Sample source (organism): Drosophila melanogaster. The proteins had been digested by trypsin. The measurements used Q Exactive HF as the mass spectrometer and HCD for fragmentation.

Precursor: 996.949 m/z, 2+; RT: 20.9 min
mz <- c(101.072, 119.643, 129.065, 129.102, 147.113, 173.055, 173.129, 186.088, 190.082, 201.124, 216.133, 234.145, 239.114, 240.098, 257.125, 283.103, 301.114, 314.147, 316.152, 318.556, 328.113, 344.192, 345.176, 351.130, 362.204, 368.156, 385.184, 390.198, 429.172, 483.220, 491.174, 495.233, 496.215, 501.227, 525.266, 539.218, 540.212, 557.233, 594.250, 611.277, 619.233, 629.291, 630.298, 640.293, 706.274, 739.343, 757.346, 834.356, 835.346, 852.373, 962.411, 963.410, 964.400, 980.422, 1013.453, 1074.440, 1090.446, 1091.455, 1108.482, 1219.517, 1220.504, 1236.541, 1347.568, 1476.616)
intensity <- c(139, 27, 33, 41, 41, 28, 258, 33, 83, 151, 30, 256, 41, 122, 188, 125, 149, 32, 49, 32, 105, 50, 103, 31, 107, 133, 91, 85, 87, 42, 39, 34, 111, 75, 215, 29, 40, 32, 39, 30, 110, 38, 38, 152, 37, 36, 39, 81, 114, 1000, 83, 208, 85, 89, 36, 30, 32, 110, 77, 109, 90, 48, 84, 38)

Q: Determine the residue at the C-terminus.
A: K, that is, lysine.

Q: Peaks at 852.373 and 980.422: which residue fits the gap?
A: Peak-to-peak difference 128.049; matches glutamine (Q), residue mass 128.059.

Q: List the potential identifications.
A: SIDGQQQQQQPDDYQSK
Estimated confidence: 99%
Could also be: none found

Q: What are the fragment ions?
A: 101.072 immonium Q, 129.102 y1-H2O, 147.113 y1, 173.055 DG internal, 173.129 a2, 186.088 GQ internal, 201.124 b2, 216.133 y2-H2O, 234.145 y2, 257.125 QQ internal, 301.114 DGQ internal, 314.147 GQQ internal, 316.152 b3, 328.113 PDD internal, 344.192 y3-H2O, 345.176 y3-NH3, 362.204 y3, 385.184 QQQ internal, 429.172 DGQQ internal, 483.220 b5-H2O, 491.174 PDDY internal, 501.227 b5, 525.266 y4, 611.277 b6-H2O, 619.233 PDDYQ internal, 629.291 b6, 640.293 y5, 739.343 b7-H2O, 757.346 b7, 834.356 y7-H2O, 835.346 y7-NH3, 852.373 y7, 962.411 y8-H2O, 963.410 y8-NH3, 980.422 y8, 1013.453 b9, 1091.455 y9-NH3, 1108.482 y9, 1219.517 y10-NH3, 1236.541 y10, 1347.568 y11-NH3

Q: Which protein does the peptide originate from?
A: Protein lingerer (lig, Q86S05), residues 625 to 641.

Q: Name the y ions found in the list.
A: y1, y2, y3, y4, y5, y7, y8, y9 and y10.

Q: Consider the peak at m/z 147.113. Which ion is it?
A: The ion at m/z 147.113 is y1, corresponding to the last residue (K), charge 1+.

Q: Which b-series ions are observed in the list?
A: b2, b3, b5, b6, b7 and b9.